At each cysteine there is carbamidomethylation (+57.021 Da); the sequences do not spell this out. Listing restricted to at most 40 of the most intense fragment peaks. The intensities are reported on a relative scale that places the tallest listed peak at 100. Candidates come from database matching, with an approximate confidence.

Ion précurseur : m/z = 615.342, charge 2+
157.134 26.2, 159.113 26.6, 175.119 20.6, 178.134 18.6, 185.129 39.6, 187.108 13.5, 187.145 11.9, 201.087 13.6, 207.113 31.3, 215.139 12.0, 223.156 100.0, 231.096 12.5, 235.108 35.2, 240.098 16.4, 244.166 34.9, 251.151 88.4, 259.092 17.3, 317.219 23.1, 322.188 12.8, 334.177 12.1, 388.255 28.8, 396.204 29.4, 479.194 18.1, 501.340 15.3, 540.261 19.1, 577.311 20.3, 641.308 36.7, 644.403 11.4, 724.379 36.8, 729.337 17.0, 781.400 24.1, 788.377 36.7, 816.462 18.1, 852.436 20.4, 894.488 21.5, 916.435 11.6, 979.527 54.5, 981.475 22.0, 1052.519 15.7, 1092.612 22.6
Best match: HLYWEIAGLK 0.99
Mods: none
Theoretical neutral mass: 1228.6604 Da
Intensity explained: 40%
Order not fixed by the main ion series: W4-E5, G8-K10
Labelled peaks: 317.219 (y3), 388.255 (y4), 501.340 (y5), 816.462 (y7), 979.527 (y8), 1092.612 (y9), 251.151 (b2), 729.337 (b5), 396.204 (b3-18), 223.156 (a2), 479.194 (internal-YWE)

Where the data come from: Digestion of the proteins employed trypsin. Measurements were performed with Q Exactive as the instrument.